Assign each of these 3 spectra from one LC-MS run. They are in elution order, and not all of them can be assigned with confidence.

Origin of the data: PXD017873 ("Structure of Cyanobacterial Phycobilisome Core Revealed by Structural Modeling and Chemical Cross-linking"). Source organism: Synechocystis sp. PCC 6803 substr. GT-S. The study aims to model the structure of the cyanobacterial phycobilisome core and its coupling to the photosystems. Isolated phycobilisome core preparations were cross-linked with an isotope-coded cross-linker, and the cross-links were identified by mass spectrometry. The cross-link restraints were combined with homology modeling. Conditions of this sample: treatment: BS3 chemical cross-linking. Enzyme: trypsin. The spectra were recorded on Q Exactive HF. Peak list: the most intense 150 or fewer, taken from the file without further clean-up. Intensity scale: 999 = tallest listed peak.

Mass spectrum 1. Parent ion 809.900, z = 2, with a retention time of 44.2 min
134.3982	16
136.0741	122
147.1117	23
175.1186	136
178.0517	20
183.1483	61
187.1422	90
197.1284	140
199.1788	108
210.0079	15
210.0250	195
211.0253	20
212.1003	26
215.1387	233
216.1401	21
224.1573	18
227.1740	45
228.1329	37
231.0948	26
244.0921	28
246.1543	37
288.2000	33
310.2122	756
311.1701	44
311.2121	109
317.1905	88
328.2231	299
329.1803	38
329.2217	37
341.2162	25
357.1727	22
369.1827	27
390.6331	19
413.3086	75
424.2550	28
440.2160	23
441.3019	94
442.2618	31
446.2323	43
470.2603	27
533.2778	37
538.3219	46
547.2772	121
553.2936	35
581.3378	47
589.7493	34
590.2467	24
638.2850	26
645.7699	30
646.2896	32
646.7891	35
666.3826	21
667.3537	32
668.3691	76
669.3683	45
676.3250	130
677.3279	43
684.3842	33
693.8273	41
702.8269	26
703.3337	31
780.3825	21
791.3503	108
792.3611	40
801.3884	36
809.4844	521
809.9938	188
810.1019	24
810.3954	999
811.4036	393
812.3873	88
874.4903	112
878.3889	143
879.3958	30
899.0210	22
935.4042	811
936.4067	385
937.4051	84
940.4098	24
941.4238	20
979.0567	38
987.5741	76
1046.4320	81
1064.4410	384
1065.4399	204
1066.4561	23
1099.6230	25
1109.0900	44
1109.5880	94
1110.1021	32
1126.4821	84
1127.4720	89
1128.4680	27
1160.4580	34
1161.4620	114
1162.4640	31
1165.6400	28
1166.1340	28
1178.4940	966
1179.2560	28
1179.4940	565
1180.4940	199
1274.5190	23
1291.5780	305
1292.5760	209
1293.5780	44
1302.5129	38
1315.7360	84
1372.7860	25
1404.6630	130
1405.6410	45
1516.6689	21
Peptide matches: unassigned

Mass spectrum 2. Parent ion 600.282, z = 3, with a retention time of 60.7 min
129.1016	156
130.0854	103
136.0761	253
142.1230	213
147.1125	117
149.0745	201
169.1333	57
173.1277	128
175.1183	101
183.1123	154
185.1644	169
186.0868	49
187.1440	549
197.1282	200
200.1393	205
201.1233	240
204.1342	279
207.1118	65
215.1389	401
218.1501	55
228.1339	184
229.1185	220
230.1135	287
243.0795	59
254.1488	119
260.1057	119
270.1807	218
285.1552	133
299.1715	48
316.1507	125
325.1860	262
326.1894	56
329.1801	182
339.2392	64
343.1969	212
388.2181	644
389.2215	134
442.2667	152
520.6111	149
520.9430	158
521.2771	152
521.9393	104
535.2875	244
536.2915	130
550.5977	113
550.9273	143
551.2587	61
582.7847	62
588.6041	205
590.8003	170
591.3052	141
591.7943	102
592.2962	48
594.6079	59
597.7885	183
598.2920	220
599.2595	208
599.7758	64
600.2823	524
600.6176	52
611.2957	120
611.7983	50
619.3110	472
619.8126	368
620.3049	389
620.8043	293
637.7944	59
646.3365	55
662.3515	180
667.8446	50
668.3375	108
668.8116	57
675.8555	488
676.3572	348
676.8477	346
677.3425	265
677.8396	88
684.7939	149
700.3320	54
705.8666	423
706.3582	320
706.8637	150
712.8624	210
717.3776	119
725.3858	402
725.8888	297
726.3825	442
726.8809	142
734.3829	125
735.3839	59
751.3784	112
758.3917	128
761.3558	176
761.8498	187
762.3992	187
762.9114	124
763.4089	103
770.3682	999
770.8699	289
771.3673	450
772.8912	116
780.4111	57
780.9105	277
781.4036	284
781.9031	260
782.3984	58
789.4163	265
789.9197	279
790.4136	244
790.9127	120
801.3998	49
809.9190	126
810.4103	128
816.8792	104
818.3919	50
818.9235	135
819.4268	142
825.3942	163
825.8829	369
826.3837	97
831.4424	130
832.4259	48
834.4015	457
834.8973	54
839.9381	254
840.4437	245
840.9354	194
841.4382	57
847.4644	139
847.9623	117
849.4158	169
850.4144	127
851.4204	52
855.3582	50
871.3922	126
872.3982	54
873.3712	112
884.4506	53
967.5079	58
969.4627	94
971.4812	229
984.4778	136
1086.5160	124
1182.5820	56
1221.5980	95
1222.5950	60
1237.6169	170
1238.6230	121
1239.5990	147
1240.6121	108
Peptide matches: none found

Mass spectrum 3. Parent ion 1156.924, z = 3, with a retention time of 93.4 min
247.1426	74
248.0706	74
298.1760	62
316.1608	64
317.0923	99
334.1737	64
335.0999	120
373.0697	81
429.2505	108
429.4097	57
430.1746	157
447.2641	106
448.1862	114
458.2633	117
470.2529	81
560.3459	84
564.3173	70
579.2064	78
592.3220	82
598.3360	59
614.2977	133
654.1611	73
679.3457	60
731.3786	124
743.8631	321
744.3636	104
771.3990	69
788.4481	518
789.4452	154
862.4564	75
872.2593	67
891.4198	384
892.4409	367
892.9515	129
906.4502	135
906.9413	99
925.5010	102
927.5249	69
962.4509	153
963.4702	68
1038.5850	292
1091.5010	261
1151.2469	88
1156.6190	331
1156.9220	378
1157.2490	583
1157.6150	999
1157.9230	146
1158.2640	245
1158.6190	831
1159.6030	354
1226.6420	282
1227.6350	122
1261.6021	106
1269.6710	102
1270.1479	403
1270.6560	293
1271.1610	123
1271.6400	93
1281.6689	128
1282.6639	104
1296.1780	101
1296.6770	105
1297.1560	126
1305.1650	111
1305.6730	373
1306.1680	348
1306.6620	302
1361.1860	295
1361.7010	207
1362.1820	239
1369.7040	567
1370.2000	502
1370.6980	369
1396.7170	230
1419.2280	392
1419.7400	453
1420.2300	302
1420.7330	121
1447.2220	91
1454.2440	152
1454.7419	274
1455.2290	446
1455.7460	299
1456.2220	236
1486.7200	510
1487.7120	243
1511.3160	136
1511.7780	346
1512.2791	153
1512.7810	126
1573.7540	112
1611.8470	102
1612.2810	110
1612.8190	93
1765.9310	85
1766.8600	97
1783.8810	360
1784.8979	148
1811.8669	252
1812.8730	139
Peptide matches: none found